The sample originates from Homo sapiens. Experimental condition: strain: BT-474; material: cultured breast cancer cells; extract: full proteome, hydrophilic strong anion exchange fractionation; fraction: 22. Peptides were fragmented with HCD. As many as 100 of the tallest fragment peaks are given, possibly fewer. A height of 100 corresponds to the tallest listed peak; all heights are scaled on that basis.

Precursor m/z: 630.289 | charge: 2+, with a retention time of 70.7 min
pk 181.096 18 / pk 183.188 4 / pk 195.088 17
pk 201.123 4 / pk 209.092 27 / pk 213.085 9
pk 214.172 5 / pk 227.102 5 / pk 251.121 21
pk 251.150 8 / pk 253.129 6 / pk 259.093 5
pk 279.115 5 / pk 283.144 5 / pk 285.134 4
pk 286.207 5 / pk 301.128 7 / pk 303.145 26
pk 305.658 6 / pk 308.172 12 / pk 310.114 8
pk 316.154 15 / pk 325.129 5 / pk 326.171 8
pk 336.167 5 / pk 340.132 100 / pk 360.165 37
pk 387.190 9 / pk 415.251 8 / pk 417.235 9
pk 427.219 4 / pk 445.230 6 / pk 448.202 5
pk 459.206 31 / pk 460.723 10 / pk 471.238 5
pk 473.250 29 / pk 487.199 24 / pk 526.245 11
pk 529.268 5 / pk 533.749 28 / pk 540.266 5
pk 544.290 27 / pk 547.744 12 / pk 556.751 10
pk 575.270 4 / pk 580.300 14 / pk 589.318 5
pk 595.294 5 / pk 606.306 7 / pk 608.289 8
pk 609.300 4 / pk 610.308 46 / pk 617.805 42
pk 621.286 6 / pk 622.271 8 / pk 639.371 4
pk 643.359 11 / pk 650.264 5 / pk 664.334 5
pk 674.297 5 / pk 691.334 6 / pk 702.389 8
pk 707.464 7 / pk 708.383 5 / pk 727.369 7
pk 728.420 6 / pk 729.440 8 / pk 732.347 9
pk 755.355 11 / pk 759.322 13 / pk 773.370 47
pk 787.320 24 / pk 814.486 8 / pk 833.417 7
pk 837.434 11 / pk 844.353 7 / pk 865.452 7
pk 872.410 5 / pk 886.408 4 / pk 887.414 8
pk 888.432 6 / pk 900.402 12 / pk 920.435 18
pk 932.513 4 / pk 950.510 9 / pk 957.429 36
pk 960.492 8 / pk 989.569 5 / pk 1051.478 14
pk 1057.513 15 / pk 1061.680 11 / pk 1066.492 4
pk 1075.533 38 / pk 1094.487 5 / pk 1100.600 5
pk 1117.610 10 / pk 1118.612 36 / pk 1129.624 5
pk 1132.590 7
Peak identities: 181.096 -> a2; 195.088 -> int. GH; 209.092 -> b2; 251.121 -> int. MF-CO; 251.150 -> int. HL; 279.115 -> int. MF; 285.134 -> y2-H2O; 301.128 -> int. YH; 303.145 -> y2; 305.658 -> y5++; 308.172 -> int. HLG; 340.132 -> b3; 360.165 -> y3; 387.190 -> y6++; 445.230 -> int. HLGH; 459.206 -> a4; 460.723 -> y7++; 473.250 -> y4; 487.199 -> b4; 526.245 -> y8++; 547.744 -> b9++; 610.308 -> y5; 621.286 -> parent-H2O++; 622.271 -> a5; 650.264 -> b5; 759.322 -> a6; 773.370 -> y6; 787.320 -> b6; 872.410 -> a7; 900.402 -> b7; 920.435 -> y7; 957.429 -> b8; 1051.478 -> y8; 1066.492 -> a9; 1094.487 -> b9
Candidates:
1. [Gln->pyro-Glu]-QPMFYHLGHF, 99%
Elemental formula: C62H78N14O13S
Calculated mass: 1258.5593 Da
Matched intensity: 53%
Bond coverage: 8 of 9
Protein: Lysosomal acid glucosylceramidase (GBA1, P04062)
Residues the ladder does not order: Q1-P2